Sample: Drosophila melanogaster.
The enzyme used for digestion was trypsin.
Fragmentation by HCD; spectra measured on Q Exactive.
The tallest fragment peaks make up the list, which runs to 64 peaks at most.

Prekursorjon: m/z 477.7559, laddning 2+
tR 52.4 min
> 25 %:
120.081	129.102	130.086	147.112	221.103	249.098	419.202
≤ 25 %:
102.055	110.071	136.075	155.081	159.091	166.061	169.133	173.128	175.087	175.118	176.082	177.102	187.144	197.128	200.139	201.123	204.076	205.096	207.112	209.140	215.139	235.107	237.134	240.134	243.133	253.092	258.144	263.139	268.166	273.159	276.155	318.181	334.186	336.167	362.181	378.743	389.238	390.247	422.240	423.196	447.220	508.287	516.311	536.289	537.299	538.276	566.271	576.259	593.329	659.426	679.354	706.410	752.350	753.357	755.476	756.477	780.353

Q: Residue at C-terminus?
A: That is lysine (K).

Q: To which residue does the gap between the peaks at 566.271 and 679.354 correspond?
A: The distance between the peaks is 113.083, which fits the residue mass of leucine or isoleucine (L/I), 113.084.

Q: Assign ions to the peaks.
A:
147.112 → y1
276.155 → y2
389.238 → y3
593.329 → y5
706.410 → y6
422.240 → y7(2+)
249.098 → b2
362.181 → b3
419.202 → b4
566.271 → b5
679.354 → b6
129.102 → y1-H2O
130.086 → y1-NH3
258.144 → y2-H2O
221.103 → a2
334.186 → a3
538.276 → a5
177.102 → int. GF-CO
205.096 → int. GF
215.139 → int. LE-CO
243.133 → int. LE
318.181 → int. LGF
447.220 → int. GFLE
102.055 → imm(E)
110.071 → imm(H)
120.081 → imm(F)

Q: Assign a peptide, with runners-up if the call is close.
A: [Gln->pyro-Glu]-QHLGFLEK
Conf.: 0.99
Also possible: none